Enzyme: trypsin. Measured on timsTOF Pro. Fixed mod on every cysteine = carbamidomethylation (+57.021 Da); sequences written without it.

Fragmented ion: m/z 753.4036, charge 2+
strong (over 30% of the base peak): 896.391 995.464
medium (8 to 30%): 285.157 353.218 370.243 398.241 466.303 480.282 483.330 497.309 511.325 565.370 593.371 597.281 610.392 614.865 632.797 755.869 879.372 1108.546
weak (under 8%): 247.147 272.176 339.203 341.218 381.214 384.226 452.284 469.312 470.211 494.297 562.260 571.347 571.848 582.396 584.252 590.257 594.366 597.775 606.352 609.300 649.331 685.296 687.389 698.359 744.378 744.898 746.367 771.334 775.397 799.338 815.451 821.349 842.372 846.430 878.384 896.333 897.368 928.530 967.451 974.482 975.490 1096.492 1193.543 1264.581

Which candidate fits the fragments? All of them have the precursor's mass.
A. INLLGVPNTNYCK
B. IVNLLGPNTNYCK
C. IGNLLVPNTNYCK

C fits best. Match counts for b and y ions: 9 for A, 6 for B and 11 for C.

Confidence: 90%
Peak assignments: 896.39 y7 | 995.46 y8 | 285.16 b3 | 398.24 b4 | 511.33 b5 | 370.24 a4 | 1108.55 y9 | 593.37 b6-NH3 | 483.33 a5 | 879.37 y7-NH3 | 610.39 b6 | 685.30 y5 | 494.30 b5-NH3 | 799.34 y6 | 590.26 internal PNTNY | 582.40 a6 | 584.25 y4 | 470.21 y3 | 341.22 internal NLL | 381.21 b4-NH3 | 878.38 y7-H2O